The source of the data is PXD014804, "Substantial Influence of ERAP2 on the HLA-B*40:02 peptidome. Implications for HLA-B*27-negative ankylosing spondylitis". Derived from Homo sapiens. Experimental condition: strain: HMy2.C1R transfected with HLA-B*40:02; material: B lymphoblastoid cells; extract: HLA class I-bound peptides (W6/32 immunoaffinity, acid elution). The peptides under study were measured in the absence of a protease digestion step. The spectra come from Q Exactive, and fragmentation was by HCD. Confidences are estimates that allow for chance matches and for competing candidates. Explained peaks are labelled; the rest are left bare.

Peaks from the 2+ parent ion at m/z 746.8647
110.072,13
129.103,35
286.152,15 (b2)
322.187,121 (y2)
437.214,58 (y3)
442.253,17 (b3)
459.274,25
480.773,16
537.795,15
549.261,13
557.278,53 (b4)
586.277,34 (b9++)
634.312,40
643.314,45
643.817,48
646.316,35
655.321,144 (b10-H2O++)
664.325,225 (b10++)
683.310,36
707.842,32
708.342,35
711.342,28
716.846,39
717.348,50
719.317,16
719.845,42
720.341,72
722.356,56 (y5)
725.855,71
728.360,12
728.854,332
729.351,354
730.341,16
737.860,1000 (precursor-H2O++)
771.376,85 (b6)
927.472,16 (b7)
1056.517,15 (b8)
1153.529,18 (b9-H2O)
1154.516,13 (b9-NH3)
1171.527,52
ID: RERDVDREDRF
P(correct): 99%
PTMs: none | Cleavages seen: 8 of 10 | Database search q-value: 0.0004 | Neutral mass: 1491.715 Da | Residues the ladder does not order: R1-E2, V5-D6